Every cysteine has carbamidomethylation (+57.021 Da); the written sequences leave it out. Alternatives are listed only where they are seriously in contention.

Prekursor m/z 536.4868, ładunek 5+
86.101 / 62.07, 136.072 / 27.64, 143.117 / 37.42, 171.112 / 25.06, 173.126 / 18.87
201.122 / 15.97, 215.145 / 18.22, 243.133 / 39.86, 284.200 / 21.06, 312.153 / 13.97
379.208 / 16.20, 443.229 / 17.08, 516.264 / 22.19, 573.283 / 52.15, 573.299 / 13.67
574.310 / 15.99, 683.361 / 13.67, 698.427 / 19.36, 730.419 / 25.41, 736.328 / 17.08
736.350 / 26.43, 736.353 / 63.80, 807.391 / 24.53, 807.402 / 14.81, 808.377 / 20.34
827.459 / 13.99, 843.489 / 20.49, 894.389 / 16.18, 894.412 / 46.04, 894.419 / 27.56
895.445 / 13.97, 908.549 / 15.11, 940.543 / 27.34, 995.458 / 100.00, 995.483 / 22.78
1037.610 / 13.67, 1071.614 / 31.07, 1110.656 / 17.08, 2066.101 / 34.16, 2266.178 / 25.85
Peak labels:
143.12 → a2+
171.11 → b2+
201.12 → internal SL
243.13 → internal IE
284.20 → b3+
379.21 → y3+
516.26 → y4+
573.28 → y5+
736.35 → y6+
807.39 → y7+
894.42 → y8+
995.46 → y9+
1110.66 → b10+
2066.10 → y18+
2266.18 → y20+
Peptide candidates:
#1 GIIESLDLLRPIYSLTSAYGHFGR | confident
Modifications: none; Calculated monoisotopic mass: 2677.4228 Da; Mass error: -9.4 ppm; Share of listed intensity explained: 49%; Taxon: Helicobacter pylori; Neutral mass: 2677.398 Da; Order not shown by the fragments: G1-I2, S5-L6, D7-R10, P11-L15, F22-R24

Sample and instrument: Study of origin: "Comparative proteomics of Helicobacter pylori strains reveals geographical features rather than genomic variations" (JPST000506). Conditions of this sample: organism: Helicobacter pylori. Digestion was done with trypsin.